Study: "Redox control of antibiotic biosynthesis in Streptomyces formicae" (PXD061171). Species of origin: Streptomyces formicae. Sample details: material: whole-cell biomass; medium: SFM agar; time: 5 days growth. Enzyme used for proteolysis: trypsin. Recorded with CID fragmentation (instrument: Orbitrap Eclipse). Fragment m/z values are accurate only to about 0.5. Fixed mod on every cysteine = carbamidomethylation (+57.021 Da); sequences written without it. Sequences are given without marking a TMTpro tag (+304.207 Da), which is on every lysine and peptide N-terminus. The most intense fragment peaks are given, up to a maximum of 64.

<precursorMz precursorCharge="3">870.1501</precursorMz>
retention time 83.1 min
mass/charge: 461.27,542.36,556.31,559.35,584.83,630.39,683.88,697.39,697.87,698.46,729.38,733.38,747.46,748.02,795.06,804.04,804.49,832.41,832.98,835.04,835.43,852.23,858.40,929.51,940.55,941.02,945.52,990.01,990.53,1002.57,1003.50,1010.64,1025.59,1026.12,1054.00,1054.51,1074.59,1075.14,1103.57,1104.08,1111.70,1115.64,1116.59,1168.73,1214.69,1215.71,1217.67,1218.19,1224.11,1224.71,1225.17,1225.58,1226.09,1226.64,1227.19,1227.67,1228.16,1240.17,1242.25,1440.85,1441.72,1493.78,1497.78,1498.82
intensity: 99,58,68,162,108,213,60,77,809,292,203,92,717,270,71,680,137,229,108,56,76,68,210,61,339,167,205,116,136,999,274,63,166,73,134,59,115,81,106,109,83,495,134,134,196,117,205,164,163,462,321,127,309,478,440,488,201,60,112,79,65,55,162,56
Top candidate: RPGQGPLTGPEVLGSEVAGVVER
Match confidence: 0.99
Share of listed intensity explained: 60%
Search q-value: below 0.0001
Source protein: Putative oxidoreductase (KY5_7010c, A0A291QKD2)
Measured neutral mass: 2607.428 Da
Residues the ladder does not order: P2-L7, P10-E11, V21-E22
Explained peaks:
461.27 → b1
542.36 → y5-NH3
556.31 → b8++
559.35 → y5
584.83 → b9++
630.39 → y6
697.87 → b11++
729.38 → y7
747.46 → b12++
795.06 → b13-H2O++
804.04 → b13++
832.41 → b14++
858.40 → y8
940.55 → b16++
945.52 → y9
990.53 → b17++
1002.57 → y10
1003.50 → y10 isotope
1010.64 → b7
1025.59 → b18++
1054.00 → b19++
1074.59 → y22++
1104.08 → b20++
1111.70 → b8
1115.64 → y11
1116.59 → y11 isotope
1168.73 → b9
1214.69 → y12
1215.71 → y12 isotope
1217.67 → b22++
1440.85 → y14
1441.72 → y14 isotope
1493.78 → b12
1497.78 → y15
1498.82 → y15 isotope